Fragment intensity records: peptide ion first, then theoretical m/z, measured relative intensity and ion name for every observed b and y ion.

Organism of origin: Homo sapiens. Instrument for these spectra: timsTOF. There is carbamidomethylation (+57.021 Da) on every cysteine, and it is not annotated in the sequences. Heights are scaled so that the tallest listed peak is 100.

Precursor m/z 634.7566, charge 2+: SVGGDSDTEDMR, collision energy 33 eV
<pre>
[306.159,22] = y_2+
[416.178,73] = b_5+
[421.186,100] = y_3+
[550.229,36] = y_4+
[618.237,22] = b_7+
[651.277,66] = y_5+
[766.304,88] = y_6+
[853.336,30] = y_7+
[963.354,69] = b_10+
[1025.384,65] = y_9+
[1082.406,79] = y_10+
</pre>

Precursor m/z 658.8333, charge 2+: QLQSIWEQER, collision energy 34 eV
<pre>
[370.208,35] = b_3+
[432.220,56] = y_3+
[561.263,100] = y_4+
[747.342,74] = y_5+
[860.426,21] = y_6+
[947.458,34] = y_7+
[1075.517,32] = y_8+
[1142.548,36] = b_9+
[1188.601,31] = y_9+
</pre>

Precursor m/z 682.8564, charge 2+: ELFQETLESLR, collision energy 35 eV
<pre>
[504.278,100] = y_4+
[518.261,79] = b_4+
[617.362,59] = y_5+
[718.409,55] = y_6+
[847.452,94] = y_7+
[975.511,64] = y_8+
[1122.579,87] = y_9+
</pre>